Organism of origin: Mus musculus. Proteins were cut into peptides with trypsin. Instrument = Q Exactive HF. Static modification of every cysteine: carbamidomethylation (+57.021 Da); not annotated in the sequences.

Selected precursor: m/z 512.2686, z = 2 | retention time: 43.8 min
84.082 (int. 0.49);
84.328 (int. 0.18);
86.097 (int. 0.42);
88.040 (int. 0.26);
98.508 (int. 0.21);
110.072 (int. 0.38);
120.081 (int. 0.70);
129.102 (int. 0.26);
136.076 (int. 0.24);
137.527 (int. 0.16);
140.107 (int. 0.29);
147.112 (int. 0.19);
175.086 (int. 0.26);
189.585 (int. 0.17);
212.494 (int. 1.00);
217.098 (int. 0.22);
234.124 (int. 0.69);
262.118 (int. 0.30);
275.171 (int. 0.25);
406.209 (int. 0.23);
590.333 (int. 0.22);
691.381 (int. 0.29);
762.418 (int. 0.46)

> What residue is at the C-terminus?
Lysine, written K.

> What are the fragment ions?
| m/z | ion |
|---|---|
| 147.112 | y1 |
| 275.171 | y3 |
| 406.209 | y4 |
| 590.333 | y5 |
| 691.381 | y6 |
| 762.418 | y7 |
| 262.118 | b2 |
| 129.102 | y1-H2O |
| 234.124 | a2 |
| 84.082 | imm K-NH3 |
| 120.081 | imm F |

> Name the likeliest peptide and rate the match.
* NFATK[+56.0262]MGAK - 90%

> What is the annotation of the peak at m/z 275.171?
For m/z 275.171, the assignment is y3: the last 3 residues (GAK), charge 1+.